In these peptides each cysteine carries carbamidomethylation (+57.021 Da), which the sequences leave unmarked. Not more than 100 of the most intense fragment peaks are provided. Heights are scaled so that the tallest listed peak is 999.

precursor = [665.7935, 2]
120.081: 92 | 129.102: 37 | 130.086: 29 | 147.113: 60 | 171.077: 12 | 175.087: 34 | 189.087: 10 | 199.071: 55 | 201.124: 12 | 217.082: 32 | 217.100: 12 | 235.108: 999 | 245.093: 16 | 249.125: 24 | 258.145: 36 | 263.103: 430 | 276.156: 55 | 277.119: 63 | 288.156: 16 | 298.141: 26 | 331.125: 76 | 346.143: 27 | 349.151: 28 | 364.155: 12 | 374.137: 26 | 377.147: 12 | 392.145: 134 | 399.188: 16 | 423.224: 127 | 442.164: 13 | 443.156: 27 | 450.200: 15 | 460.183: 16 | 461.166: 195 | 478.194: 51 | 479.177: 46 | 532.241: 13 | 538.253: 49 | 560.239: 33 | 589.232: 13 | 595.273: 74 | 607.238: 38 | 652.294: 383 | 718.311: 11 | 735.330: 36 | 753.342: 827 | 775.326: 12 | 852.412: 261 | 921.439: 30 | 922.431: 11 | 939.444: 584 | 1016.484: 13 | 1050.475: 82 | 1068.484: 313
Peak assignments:
- y1, 147.113
- y2, 276.156
- y3, 423.224
- y4, 538.253
- y5, 595.273
- y6, 652.294
- y7, 753.342
- y8, 852.412
- y9, 939.444
- y10, 1068.484
- b2, 263.103
- b3, 392.145
- b4, 479.177
- y1-H2O, 129.102
- y1-NH3, 130.086
- y2-H2O, 258.145
- y7-H2O, 735.330
- y9-H2O, 921.439
- y10-H2O, 1050.475
- b2-H2O, 245.093
- b3-H2O, 374.137
- b4-H2O, 461.166
- b5-H2O, 560.239
- b7-H2O, 718.311
- b8-H2O, 775.326
- a2, 235.108
- a3, 364.155
- internal ES-CO, 189.087
- internal ES-H2O, 199.071
- internal VT, 201.124
- internal ES, 217.082
- internal FE-CO, 249.125
- internal FE, 277.119
- internal SVT, 288.156
- internal TGGD, 331.125
- internal GGDF, 377.147
- Imm-F, 120.081
Putative peptide: DFESVTGGDFEK - 99%
Modifications: none
Formula: C58H83N13O23
Mass error: -0.0 ppm
Bonds covered: 10 of 11
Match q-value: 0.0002
Protein: RB1-inducible coiled-coil protein 1 isoform X1 (LOC113501058, A0A7E5WB03)
Position in protein: 654-665

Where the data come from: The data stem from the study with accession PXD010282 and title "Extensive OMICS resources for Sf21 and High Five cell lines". Organisms in this study: Spodoptera frugiperda and Trichoplusia ni. Conditions of this sample: strain: High Five; material: cells; extract: tryptic peptides, high pH reversed-phase prefractionated; method: MaxQuant Andromeda peak list, HCD FTMS. The digesting enzyme was trypsin. The software merged each recognised isotope cluster into one peak at charge 1.